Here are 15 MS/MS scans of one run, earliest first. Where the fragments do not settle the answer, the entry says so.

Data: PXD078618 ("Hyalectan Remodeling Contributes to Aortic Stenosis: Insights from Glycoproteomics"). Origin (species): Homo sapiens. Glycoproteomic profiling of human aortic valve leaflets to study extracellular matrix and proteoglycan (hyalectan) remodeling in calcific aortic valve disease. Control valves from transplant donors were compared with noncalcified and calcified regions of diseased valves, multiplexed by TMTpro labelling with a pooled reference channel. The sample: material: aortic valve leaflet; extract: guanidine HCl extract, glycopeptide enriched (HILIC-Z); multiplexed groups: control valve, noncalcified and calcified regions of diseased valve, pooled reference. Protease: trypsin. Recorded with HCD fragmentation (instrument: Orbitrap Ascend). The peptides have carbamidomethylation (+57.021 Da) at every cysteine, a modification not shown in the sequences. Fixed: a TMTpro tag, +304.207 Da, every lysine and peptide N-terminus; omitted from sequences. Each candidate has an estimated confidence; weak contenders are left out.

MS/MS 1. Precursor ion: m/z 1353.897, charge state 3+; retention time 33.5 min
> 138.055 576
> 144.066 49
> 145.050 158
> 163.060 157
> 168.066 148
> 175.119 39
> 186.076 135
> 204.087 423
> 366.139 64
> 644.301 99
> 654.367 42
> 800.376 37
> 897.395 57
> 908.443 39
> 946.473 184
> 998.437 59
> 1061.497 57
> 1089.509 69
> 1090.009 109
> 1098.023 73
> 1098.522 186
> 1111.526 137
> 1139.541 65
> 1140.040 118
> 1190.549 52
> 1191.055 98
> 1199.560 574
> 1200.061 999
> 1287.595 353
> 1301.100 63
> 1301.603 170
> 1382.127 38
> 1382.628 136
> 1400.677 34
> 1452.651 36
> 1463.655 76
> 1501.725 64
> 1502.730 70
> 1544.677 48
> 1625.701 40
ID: CN[+1864.6342]DTIPEDYETHQLR, probability 90%
Intensity explained: 77%; Source protein: Cartilage oligomeric matrix protein (COMP, P49747); Organism: Homo sapiens; Order not shown by the fragments: C1-D3, Y9-E10, T11-L14
Assignments:
> 138.055 576 = oxonium HexNAc fragment
> 144.066 49 = oxonium HexNAc fragment
> 145.050 158 = unassigned
> 163.060 157 = unassigned
> 168.066 148 = oxonium HexNAc-2H2O
> 175.119 39 = y1
> 186.076 135 = oxonium HexNAc-H2O
> 204.087 423 = oxonium HexNAc
> 366.139 64 = oxonium HexHexNAc
> 644.301 99 = y10(2+)
> 654.367 42 = y5
> 800.376 37 = unassigned
> 897.395 57 = unassigned
> 908.443 39 = b5
> 946.473 184 = y7
> 998.437 59 = unassigned
> 1061.497 57 = y8
> 1089.509 69 = unassigned
> 1090.009 109 = unassigned
> 1098.023 73 = Y0(2+)
> 1098.522 186 = Y0(2+) iso1
> 1111.526 137 = unassigned
> 1139.541 65 = unassigned
> 1140.040 118 = unassigned
> 1190.549 52 = y9
> 1191.055 98 = unassigned
> 1199.560 574 = Y1(2+)
> 1200.061 999 = Y1(2+) iso1
> 1287.595 353 = y10
> 1301.100 63 = Y2(2+)
> 1301.603 170 = Y2(2+) iso1
> 1382.127 38 = Y3(2+)
> 1382.628 136 = unassigned
> 1400.677 34 = y11
> 1452.651 36 = unassigned
> 1463.655 76 = unassigned
> 1501.725 64 = y12
> 1502.730 70 = y12 iso1
> 1544.677 48 = unassigned
> 1625.701 40 = b11-NH3

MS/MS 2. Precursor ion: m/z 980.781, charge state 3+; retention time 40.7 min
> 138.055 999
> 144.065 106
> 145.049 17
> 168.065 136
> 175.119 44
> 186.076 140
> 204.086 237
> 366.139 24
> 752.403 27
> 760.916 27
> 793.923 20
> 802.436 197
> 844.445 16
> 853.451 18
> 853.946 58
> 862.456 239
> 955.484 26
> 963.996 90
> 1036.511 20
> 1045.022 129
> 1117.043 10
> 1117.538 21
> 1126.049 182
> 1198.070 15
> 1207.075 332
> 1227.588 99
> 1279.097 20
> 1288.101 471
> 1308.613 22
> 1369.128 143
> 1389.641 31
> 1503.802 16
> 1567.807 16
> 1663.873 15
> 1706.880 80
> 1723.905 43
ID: no confident match

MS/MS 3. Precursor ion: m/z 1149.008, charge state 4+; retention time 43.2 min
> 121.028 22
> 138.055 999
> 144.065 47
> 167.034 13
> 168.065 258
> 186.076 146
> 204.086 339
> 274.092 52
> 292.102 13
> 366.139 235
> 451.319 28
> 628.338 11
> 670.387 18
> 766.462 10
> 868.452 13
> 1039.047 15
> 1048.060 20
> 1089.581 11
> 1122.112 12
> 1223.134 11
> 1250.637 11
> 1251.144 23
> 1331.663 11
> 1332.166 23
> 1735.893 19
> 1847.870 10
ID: EGHFYYNISEVK plus an N-glycan near 2499 Da; its composition is open, probability 90%
Assignments:
> 121.028 22 = unassigned
> 138.055 999 = oxonium HexNAc fragment
> 144.065 47 = oxonium HexNAc fragment
> 167.034 13 = unassigned
> 168.065 258 = oxonium HexNAc-2H2O
> 186.076 146 = oxonium HexNAc-H2O
> 204.086 339 = oxonium HexNAc
> 274.092 52 = unassigned
> 292.102 13 = unassigned
> 366.139 235 = oxonium HexHexNAc
> 451.319 28 = y1
> 628.338 11 = b3
> 670.387 18 = unassigned
> 766.462 10 = y4
> 868.452 13 = unassigned
> 1039.047 15 = unassigned
> 1048.060 20 = unassigned
> 1089.581 11 = unassigned
> 1122.112 12 = unassigned
> 1223.134 11 = unassigned
> 1250.637 11 = Y2(2+)
> 1251.144 23 = Y2(2+) iso1
> 1331.663 11 = Y3(2+)
> 1332.166 23 = Y3(2+) iso1
> 1735.893 19 = unassigned
> 1847.870 10 = unassigned

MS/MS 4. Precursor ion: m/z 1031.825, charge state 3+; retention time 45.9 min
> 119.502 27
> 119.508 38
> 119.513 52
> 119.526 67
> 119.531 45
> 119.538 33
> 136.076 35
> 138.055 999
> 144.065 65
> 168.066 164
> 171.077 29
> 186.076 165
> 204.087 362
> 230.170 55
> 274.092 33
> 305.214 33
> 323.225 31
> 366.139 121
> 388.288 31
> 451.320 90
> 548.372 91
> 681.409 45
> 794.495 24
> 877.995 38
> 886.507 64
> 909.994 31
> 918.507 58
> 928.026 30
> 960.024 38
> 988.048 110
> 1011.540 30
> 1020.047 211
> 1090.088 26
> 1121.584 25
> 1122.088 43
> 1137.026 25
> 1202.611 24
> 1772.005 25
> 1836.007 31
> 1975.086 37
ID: M[+15.9949]LEAYN[+1257.4494]LTEK, probability 90%
Intensity explained: 72%; Source protein: Collagen alpha-1(XII) chain (COL12A1, Q99715); Organism: Homo sapiens; Order not shown by the fragments: M1-N6, T8-E9
Assignments:
> 119.502 27 = unassigned
> 119.508 38 = unassigned
> 119.513 52 = unassigned
> 119.526 67 = unassigned
> 119.531 45 = unassigned
> 119.538 33 = unassigned
> 136.076 35 = imm Y
> 138.055 999 = oxonium HexNAc fragment
> 144.065 65 = oxonium HexNAc fragment
> 168.066 164 = oxonium HexNAc-2H2O
> 171.077 29 = unassigned
> 186.076 165 = oxonium HexNAc-H2O
> 204.087 362 = oxonium HexNAc
> 230.170 55 = unassigned
> 274.092 33 = unassigned
> 305.214 33 = intact tag
> 323.225 31 = unassigned
> 366.139 121 = oxonium HexHexNAc
> 388.288 31 = unassigned
> 451.320 90 = y1
> 548.372 91 = unassigned
> 681.409 45 = y3
> 794.495 24 = y4
> 877.995 38 = unassigned
> 886.507 64 = unassigned
> 909.994 31 = unassigned
> 918.507 58 = Y0(2+)
> 928.026 30 = unassigned
> 960.024 38 = unassigned
> 988.048 110 = unassigned
> 1011.540 30 = unassigned
> 1020.047 211 = Y1(2+)
> 1090.088 26 = unassigned
> 1121.584 25 = Y2(2+)
> 1122.088 43 = Y2(2+) iso1
> 1137.026 25 = unassigned
> 1202.611 24 = Y3(2+)
> 1772.005 25 = unassigned
> 1836.007 31 = Y0
> 1975.086 37 = unassigned

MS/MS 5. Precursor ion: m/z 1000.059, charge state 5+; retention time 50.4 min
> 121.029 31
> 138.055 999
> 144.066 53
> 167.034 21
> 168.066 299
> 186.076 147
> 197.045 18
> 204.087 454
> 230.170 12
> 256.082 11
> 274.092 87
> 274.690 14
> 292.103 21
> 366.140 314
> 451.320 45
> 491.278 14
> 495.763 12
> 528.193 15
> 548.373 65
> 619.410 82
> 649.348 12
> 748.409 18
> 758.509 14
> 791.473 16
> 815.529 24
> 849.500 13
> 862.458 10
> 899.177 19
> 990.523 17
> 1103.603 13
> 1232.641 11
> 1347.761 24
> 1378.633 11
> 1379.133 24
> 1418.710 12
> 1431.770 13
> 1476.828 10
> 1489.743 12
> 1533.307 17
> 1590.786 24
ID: ADGTVNQIEGEATPVNLTEPAK, glycosylated (about 2134 Da of glycan, composition uncertain), probability 90%
Assignments:
> 121.029 31 = unassigned
> 138.055 999 = oxonium HexNAc fragment
> 144.066 53 = oxonium HexNAc fragment
> 167.034 21 = unassigned
> 168.066 299 = oxonium HexNAc-2H2O
> 186.076 147 = oxonium HexNAc-H2O
> 197.045 18 = unassigned
> 204.087 454 = oxonium HexNAc
> 230.170 12 = unassigned
> 256.082 11 = unassigned
> 274.092 87 = unassigned
> 274.690 14 = unassigned
> 292.103 21 = unassigned
> 366.140 314 = oxonium HexHexNAc
> 451.320 45 = y1
> 491.278 14 = b2
> 495.763 12 = unassigned
> 528.193 15 = oxonium Hex2HexNAc
> 548.373 65 = unassigned
> 619.410 82 = y3
> 649.348 12 = b4
> 748.409 18 = b5
> 758.509 14 = unassigned
> 791.473 16 = unassigned
> 815.529 24 = unassigned
> 849.500 13 = y5
> 862.458 10 = b6
> 899.177 19 = unassigned
> 990.523 17 = b7
> 1103.603 13 = b8
> 1232.641 11 = b9
> 1347.761 24 = unassigned
> 1378.633 11 = unassigned
> 1379.133 24 = unassigned
> 1418.710 12 = b11
> 1431.770 13 = Y0(2+)
> 1476.828 10 = unassigned
> 1489.743 12 = b12
> 1533.307 17 = Y1(2+)
> 1590.786 24 = b13

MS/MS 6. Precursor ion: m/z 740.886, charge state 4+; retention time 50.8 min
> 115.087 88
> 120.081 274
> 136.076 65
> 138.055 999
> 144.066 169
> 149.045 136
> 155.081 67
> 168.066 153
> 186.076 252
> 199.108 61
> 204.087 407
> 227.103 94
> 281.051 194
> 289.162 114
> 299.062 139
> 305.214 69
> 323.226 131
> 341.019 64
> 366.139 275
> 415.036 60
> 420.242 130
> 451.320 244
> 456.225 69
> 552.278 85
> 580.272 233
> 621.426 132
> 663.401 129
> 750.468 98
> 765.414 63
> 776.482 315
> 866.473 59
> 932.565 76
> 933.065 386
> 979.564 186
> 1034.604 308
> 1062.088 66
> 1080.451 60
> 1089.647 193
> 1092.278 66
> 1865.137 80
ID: SATVIPEIEGIK plus O-linked sugar of composition HexNAc3Hex3 (+1095.397 Da), site not determined, probability 90%
Assignments:
> 115.087 88 = unassigned
> 120.081 274 = unassigned
> 136.076 65 = unassigned
> 138.055 999 = oxonium HexNAc fragment
> 144.066 169 = oxonium HexNAc fragment
> 149.045 136 = unassigned
> 155.081 67 = unassigned
> 168.066 153 = oxonium HexNAc-2H2O
> 186.076 252 = oxonium HexNAc-H2O
> 199.108 61 = internal PE-CO
> 204.087 407 = oxonium HexNAc
> 227.103 94 = internal PE
> 281.051 194 = unassigned
> 289.162 114 = unassigned
> 299.062 139 = unassigned
> 305.214 69 = intact tag
> 323.226 131 = unassigned
> 341.019 64 = unassigned
> 366.139 275 = oxonium HexHexNAc
> 415.036 60 = unassigned
> 420.242 130 = unassigned
> 451.320 244 = y1
> 456.225 69 = unassigned
> 552.278 85 = unassigned
> 580.272 233 = unassigned
> 621.426 132 = y3
> 663.401 129 = b4
> 750.468 98 = y4
> 765.414 63 = unassigned
> 776.482 315 = b5
> 866.473 59 = unassigned
> 932.565 76 = unassigned
> 933.065 386 = Y0(2+)
> 979.564 186 = unassigned
> 1034.604 308 = Y1(2+)
> 1062.088 66 = unassigned
> 1080.451 60 = unassigned
> 1089.647 193 = y7
> 1092.278 66 = unassigned
> 1865.137 80 = Y0

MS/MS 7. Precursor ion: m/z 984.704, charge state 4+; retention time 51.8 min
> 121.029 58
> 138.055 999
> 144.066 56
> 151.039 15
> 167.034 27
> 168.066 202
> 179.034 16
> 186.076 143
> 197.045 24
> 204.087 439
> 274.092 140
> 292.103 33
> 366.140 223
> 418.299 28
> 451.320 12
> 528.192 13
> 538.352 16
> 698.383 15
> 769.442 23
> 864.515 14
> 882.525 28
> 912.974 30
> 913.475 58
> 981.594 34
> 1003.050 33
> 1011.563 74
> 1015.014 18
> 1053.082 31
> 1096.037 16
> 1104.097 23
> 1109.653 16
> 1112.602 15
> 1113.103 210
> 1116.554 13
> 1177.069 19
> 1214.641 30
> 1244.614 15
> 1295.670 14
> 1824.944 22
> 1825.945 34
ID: ITYSIVQTN[+1913.6770]CSK, probability 90%
Intensity explained: 87%; Source protein: Kininogen-1 (KNG1, P01042); Organism: Homo sapiens; Order not shown by the fragments: T2-S4, T8-N9
Assignments:
> 121.029 58 = unassigned
> 138.055 999 = oxonium HexNAc fragment
> 144.066 56 = oxonium HexNAc fragment
> 151.039 15 = unassigned
> 167.034 27 = unassigned
> 168.066 202 = oxonium HexNAc-2H2O
> 179.034 16 = unassigned
> 186.076 143 = oxonium HexNAc-H2O
> 197.045 24 = unassigned
> 204.087 439 = oxonium HexNAc
> 274.092 140 = oxonium NeuAc-H2O
> 292.103 33 = oxonium NeuAc
> 366.140 223 = oxonium HexHexNAc
> 418.299 28 = b1
> 451.320 12 = y1
> 528.192 13 = oxonium Hex2HexNAc
> 538.352 16 = y2
> 698.383 15 = y3
> 769.442 23 = b4
> 864.515 14 = b5-H2O
> 882.525 28 = b5
> 912.974 30 = unassigned
> 913.475 58 = y5
> 981.594 34 = b6
> 1003.050 33 = unassigned
> 1011.563 74 = Y0(2+)
> 1015.014 18 = unassigned
> 1053.082 31 = unassigned
> 1096.037 16 = unassigned
> 1104.097 23 = unassigned
> 1109.653 16 = b7
> 1112.602 15 = unassigned
> 1113.103 210 = Y1(2+)
> 1116.554 13 = unassigned
> 1177.069 19 = unassigned
> 1214.641 30 = Y2(2+)
> 1244.614 15 = unassigned
> 1295.670 14 = Y3(2+)
> 1824.944 22 = unassigned
> 1825.945 34 = unassigned

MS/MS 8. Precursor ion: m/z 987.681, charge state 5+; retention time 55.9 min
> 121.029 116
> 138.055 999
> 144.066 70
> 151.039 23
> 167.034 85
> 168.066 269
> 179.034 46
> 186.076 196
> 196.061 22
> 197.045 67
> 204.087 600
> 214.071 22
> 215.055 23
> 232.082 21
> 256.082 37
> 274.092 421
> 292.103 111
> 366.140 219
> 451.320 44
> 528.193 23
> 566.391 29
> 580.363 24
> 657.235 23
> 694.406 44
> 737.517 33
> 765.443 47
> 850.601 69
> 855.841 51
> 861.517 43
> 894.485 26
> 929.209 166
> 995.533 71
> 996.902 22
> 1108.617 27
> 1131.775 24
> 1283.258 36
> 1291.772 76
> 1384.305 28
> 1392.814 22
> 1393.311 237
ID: KIPAINQTITEANEK carrying about 2352 Da of N-glycan of unsettled composition, probability 90%
Assignments:
> 121.029 116 = unassigned
> 138.055 999 = oxonium HexNAc fragment
> 144.066 70 = oxonium HexNAc fragment
> 151.039 23 = unassigned
> 167.034 85 = unassigned
> 168.066 269 = oxonium HexNAc-2H2O
> 179.034 46 = unassigned
> 186.076 196 = oxonium HexNAc-H2O
> 196.061 22 = unassigned
> 197.045 67 = unassigned
> 204.087 600 = oxonium HexNAc
> 214.071 22 = unassigned
> 215.055 23 = unassigned
> 232.082 21 = unassigned
> 256.082 37 = unassigned
> 274.092 421 = oxonium NeuAc-H2O
> 292.103 111 = oxonium NeuAc
> 366.140 219 = oxonium HexHexNAc
> 451.320 44 = y1
> 528.193 23 = oxonium Hex2HexNAc
> 566.391 29 = b5(2+)
> 580.363 24 = y2
> 657.235 23 = oxonium HexHexNAcNeuAc
> 694.406 44 = y3
> 737.517 33 = b1
> 765.443 47 = y4
> 850.601 69 = b2
> 855.841 51 = unassigned
> 861.517 43 = Y0(3+)
> 894.485 26 = y5
> 929.209 166 = Y1(3+)
> 995.533 71 = y6
> 996.902 22 = Y2(3+)
> 1108.617 27 = y7
> 1131.775 24 = b5
> 1283.258 36 = unassigned
> 1291.772 76 = Y0(2+)
> 1384.305 28 = unassigned
> 1392.814 22 = unassigned
> 1393.311 237 = Y1(2+)

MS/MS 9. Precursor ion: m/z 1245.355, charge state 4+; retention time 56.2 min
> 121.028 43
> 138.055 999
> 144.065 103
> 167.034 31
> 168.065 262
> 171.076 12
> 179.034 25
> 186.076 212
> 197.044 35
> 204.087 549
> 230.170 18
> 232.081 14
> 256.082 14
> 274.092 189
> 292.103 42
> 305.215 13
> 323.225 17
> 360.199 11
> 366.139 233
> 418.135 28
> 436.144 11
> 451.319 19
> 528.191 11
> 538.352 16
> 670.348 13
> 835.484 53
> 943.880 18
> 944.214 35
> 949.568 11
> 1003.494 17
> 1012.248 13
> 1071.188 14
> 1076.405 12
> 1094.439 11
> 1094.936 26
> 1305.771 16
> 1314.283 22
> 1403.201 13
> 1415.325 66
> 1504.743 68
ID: not identified

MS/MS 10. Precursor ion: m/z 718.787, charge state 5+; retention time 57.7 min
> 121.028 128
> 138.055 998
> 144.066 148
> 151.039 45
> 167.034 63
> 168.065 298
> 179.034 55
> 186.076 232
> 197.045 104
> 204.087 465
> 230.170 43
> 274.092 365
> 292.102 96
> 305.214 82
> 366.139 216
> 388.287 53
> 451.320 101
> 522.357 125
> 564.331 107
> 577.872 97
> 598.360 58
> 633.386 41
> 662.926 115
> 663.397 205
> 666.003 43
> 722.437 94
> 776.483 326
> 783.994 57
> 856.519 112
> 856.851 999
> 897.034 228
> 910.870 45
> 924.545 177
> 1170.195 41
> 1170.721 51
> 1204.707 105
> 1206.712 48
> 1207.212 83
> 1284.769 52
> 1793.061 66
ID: SATVIPEIEGIKAEAK plus O-linked sugar of composition HexNAc2Hex2NeuAc1 (+1021.360 Da), site not determined, probability 90%
Assignments:
> 121.028 128 = unassigned
> 138.055 998 = oxonium HexNAc fragment
> 144.066 148 = oxonium HexNAc fragment
> 151.039 45 = unassigned
> 167.034 63 = unassigned
> 168.065 298 = oxonium HexNAc-2H2O
> 179.034 55 = unassigned
> 186.076 232 = oxonium HexNAc-H2O
> 197.045 104 = unassigned
> 204.087 465 = oxonium HexNAc
> 230.170 43 = unassigned
> 274.092 365 = oxonium NeuAc-H2O
> 292.102 96 = oxonium NeuAc
> 305.214 82 = intact tag
> 366.139 216 = oxonium HexHexNAc
> 388.287 53 = unassigned
> 451.320 101 = y1
> 522.357 125 = y2
> 564.331 107 = b3
> 577.872 97 = y5(2+)
> 598.360 58 = y11(3+)
> 633.386 41 = y3-H2O
> 662.926 115 = y7(2+)
> 663.397 205 = b4
> 666.003 43 = unassigned
> 722.437 94 = y4
> 776.483 326 = b5
> 783.994 57 = y9(2+)
> 856.519 112 = unassigned
> 856.851 999 = Y0(3+)
> 897.034 228 = y11(2+)
> 910.870 45 = unassigned
> 924.545 177 = Y1(3+)
> 1170.195 41 = unassigned
> 1170.721 51 = unassigned
> 1204.707 105 = unassigned
> 1206.712 48 = unassigned
> 1207.212 83 = unassigned
> 1284.769 52 = Y0(2+)
> 1793.061 66 = y11

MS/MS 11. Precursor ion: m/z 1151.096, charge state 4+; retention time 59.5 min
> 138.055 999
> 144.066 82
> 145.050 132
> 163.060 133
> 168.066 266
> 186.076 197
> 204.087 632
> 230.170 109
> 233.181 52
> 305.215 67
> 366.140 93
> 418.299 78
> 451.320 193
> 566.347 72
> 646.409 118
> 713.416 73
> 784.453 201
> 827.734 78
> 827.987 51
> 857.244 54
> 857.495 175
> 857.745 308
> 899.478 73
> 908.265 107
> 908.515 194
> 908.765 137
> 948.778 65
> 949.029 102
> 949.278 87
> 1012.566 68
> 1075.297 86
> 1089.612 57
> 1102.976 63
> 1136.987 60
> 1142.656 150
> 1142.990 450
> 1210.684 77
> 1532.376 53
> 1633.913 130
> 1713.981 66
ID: not identified

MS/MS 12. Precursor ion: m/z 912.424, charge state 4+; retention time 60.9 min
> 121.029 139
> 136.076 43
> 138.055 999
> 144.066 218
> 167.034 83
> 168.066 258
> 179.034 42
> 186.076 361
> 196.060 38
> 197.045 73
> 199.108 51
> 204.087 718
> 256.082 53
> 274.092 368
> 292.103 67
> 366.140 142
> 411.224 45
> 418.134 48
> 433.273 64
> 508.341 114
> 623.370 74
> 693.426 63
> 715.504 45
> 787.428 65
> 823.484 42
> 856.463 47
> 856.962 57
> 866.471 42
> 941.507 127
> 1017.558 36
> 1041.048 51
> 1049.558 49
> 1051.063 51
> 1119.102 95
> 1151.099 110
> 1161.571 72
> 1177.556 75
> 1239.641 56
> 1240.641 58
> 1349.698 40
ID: GAFISN[+1548.5448]FSM[+15.9949]TVDGK, probability 90%
Intensity explained: 70%; Source protein: Inter-alpha-trypsin inhibitor heavy chain H2 (ITIH2, P19823); Organism: Homo sapiens; Order not shown by the fragments: G1-A2, F3-I4, S5-M9, T10-V11, G13-K14
Assignments:
> 121.029 139 = unassigned
> 136.076 43 = unassigned
> 138.055 999 = oxonium HexNAc fragment
> 144.066 218 = oxonium HexNAc fragment
> 167.034 83 = unassigned
> 168.066 258 = oxonium HexNAc-2H2O
> 179.034 42 = unassigned
> 186.076 361 = oxonium HexNAc-H2O
> 196.060 38 = unassigned
> 197.045 73 = unassigned
> 199.108 51 = unassigned
> 204.087 718 = oxonium HexNAc
> 256.082 53 = unassigned
> 274.092 368 = oxonium NeuAc-H2O
> 292.103 67 = oxonium NeuAc
> 366.140 142 = oxonium HexHexNAc
> 411.224 45 = unassigned
> 418.134 48 = unassigned
> 433.273 64 = b2
> 508.341 114 = y2
> 623.370 74 = y3
> 693.426 63 = b4
> 715.504 45 = unassigned
> 787.428 65 = unassigned
> 823.484 42 = y5
> 856.463 47 = unassigned
> 856.962 57 = unassigned
> 866.471 42 = unassigned
> 941.507 127 = unassigned
> 1017.558 36 = unassigned
> 1041.048 51 = unassigned
> 1049.558 49 = Y0(2+)
> 1051.063 51 = unassigned
> 1119.102 95 = unassigned
> 1151.099 110 = Y1(2+)
> 1161.571 72 = unassigned
> 1177.556 75 = unassigned
> 1239.641 56 = unassigned
> 1240.641 58 = unassigned
> 1349.698 40 = unassigned

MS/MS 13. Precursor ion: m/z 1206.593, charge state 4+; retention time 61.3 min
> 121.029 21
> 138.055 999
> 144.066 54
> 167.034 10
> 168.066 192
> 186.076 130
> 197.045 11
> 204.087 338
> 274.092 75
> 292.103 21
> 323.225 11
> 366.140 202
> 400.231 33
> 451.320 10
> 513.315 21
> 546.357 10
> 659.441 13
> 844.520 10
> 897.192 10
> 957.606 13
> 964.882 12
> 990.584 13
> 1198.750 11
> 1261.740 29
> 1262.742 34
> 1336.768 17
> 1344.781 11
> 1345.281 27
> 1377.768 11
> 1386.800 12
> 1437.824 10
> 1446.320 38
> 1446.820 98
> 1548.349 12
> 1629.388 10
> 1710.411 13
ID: none found

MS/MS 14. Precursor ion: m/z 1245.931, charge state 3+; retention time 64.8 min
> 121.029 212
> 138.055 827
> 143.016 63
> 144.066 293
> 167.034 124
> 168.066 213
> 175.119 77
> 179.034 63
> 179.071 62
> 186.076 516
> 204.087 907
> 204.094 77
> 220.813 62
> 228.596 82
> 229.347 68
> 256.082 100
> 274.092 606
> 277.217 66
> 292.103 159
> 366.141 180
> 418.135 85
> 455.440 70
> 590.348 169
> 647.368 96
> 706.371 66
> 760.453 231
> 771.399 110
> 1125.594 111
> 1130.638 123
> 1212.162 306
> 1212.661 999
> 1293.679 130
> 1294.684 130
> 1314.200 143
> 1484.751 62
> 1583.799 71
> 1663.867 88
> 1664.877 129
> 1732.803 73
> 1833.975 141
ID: unknown

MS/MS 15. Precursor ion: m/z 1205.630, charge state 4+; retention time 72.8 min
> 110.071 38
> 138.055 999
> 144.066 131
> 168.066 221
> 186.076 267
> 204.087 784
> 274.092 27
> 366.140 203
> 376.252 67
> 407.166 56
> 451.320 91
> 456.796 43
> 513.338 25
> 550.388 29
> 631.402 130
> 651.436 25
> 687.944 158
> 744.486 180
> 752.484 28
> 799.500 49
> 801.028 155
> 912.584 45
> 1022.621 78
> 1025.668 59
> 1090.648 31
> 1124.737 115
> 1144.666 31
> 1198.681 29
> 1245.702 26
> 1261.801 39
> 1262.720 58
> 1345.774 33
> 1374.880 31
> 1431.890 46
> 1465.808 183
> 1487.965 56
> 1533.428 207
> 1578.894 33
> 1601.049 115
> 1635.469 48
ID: APLGGVILVHLIIPGLNETTVK with an N-glycan of about 1956 Da, composition not settled, taking the precursor as the M+1 isotope peak, probability 90%
Assignments:
> 110.071 38 = imm H
> 138.055 999 = oxonium HexNAc fragment
> 144.066 131 = oxonium HexNAc fragment
> 168.066 221 = oxonium HexNAc-2H2O
> 186.076 267 = oxonium HexNAc-H2O
> 204.087 784 = oxonium HexNAc
> 274.092 27 = unassigned
> 366.140 203 = oxonium HexHexNAc
> 376.252 67 = b1
> 407.166 56 = unassigned
> 451.320 91 = y1
> 456.796 43 = unassigned
> 513.338 25 = unassigned
> 550.388 29 = y2
> 631.402 130 = b10(2+)
> 651.436 25 = y3
> 687.944 158 = b11(2+)
> 744.486 180 = b12(2+)
> 752.484 28 = y4
> 799.500 49 = b6
> 801.028 155 = b13(2+)
> 912.584 45 = b7
> 1022.621 78 = Y1(3+)
> 1025.668 59 = b8
> 1090.648 31 = y7-H2O
> 1124.737 115 = b9
> 1144.666 31 = unassigned
> 1198.681 29 = unassigned
> 1245.702 26 = y9-NH3
> 1261.801 39 = b10
> 1262.720 58 = y9
> 1345.774 33 = unassigned
> 1374.880 31 = b11
> 1431.890 46 = Y0(2+)
> 1465.808 183 = unassigned
> 1487.965 56 = b12
> 1533.428 207 = Y1(2+)
> 1578.894 33 = unassigned
> 1601.049 115 = b13
> 1635.469 48 = unassigned